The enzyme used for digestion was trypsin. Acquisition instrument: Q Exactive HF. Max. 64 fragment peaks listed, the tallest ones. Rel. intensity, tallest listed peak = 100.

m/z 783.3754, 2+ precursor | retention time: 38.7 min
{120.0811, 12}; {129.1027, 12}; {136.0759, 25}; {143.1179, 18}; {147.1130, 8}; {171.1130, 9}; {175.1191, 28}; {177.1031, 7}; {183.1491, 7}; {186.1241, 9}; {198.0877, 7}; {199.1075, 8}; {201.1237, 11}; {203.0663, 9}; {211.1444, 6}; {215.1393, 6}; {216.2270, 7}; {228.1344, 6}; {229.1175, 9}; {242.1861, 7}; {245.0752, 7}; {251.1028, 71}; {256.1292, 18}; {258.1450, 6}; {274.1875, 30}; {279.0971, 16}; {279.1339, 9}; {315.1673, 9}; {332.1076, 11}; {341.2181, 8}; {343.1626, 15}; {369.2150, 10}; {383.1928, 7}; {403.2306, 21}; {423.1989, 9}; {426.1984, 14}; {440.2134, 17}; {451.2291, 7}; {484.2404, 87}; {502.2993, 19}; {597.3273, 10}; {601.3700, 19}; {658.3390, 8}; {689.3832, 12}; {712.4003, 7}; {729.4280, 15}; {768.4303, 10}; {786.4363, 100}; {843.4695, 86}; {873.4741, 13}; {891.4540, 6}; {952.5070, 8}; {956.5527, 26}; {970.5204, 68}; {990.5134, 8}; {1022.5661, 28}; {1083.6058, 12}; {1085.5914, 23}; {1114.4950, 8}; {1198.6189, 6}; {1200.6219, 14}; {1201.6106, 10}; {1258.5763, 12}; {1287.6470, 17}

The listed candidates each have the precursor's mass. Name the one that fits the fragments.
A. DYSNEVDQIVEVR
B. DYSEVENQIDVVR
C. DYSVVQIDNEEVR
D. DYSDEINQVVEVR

D, namely DYSDEINQVVEVR. Per candidate, the matched b and y ions number 7 for A, 8 for B, 6 for C and 12 for D.

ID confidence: firm
What each peak is:
136.0759  imm(Y)
175.1191  y1
251.1028  a2
274.1875  y2
279.0971  b2
332.1076  internal SDE
403.2306  y3
502.2993  y4
601.3700  y5
712.4003  y6-NH3
729.4280  y6
843.4695  y7
956.5527  y8
1085.5914  y9
1200.6219  y10
1287.6470  y11